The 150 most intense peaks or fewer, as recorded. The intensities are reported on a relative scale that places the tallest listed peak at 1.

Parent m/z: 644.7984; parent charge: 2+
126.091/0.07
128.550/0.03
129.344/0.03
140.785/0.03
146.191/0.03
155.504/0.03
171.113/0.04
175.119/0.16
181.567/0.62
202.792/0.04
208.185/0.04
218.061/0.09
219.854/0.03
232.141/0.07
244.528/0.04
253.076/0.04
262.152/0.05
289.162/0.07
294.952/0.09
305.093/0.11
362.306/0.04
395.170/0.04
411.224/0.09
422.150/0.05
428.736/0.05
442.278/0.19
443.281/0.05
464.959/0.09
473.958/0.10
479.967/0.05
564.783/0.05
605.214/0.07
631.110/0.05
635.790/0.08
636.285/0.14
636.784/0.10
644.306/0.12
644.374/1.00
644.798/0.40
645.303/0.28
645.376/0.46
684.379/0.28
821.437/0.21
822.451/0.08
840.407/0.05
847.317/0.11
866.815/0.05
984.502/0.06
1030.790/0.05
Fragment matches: 644.798 [precursor++] | 645.303 [precursor++ M+1] | 684.379 [y6] | 821.437 [y7] | 442.278 [y4] | 175.119 [y1] | 636.285 [precursor-NH3++] | 847.317 [b7] | 305.093 [b3] | 636.784 [precursor-NH3++ M+1] | 411.224 [y7++] | 218.061 [b2] | 635.790 [precursor-H2O++] | 605.214 [b5] | 232.141 [y2] | 984.502 [y8] | 443.281 [y4 M+1] | 564.783 [y10++] | 171.113 [internal LG]
First choice: C[Carbamidomethyl]GSYHNQPLGR
Reliability: confident, 99%
Molecular formula: C53H81N19O17S
Calculated mass: 1287.5779 Da
Precursor mass error: +3.4 ppm
Explained intensity: 42%
Bonds covered: 8 of 10
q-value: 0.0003
Protein match: tRNA (guanine(26)-N(2))-dimethyltransferase, mitochondrial (TRM1, P15565)
Position in protein: 333-343
Residues the ladder does not order: N6-Q7, P8-L9

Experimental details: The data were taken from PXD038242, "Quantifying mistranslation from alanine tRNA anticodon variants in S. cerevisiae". Species sampled: Saccharomyces cerevisiae. The sample: material: cells; medium: medium lacking leucine and uracil. enzyme=trypsin. Run on Orbitrap Eclipse, fragmented with HCD.